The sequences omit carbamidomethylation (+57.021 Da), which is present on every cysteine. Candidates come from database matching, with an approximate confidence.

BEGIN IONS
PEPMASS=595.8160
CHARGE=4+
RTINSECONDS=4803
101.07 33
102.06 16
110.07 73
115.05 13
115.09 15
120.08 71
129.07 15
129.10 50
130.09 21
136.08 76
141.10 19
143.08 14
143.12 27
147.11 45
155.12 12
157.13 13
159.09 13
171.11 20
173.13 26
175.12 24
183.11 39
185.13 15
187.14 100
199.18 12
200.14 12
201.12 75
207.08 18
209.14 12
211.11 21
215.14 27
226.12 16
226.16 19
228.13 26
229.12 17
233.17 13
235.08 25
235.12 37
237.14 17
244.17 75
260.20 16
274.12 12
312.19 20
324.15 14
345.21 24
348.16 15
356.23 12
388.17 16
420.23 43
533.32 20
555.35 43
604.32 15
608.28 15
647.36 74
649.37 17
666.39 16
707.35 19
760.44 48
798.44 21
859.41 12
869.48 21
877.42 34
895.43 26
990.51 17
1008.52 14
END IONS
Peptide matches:
1) M(ox)SLSDWHLAVK(gg)LADQPLTPK 90%
Modified residues: oxidation on M1 and a diglycine remnant of ubiquitin on K11; Mass error: +3.9 ppm; Bond coverage: 8 of 19; Taxon: Homo sapiens
Explained peaks: 147.11: y1; 244.17: y2; 345.21: y3; 555.35: y5; 798.44: y7; 869.48: y8; 235.08: b2; 348.16: b3; 129.10: y1-H2O; 130.09: y1-NH3; 226.16: y2-H2O; 666.39: y6-NH3; 207.08: a2; 312.19: internal PLT; 101.07: Imm-Q; 110.07: Imm-H; 159.09: Imm-W

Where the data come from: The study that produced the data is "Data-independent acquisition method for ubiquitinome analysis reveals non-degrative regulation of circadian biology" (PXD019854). Species sampled: Homo sapiens. Conditions of this sample: strain: U2OS; material: cells; treatment: MG132 (proteasome inhibitor); dose: 10 µM; time: 4 h; medium: DMEM with 10% fetal bovine serum; extract: diGly (K-ε-GG) antibody enrichment; fraction: pool P2. Cleaved with trypsin. Spectra were acquired by HCD fragmentation; the instrument was Q Exactive.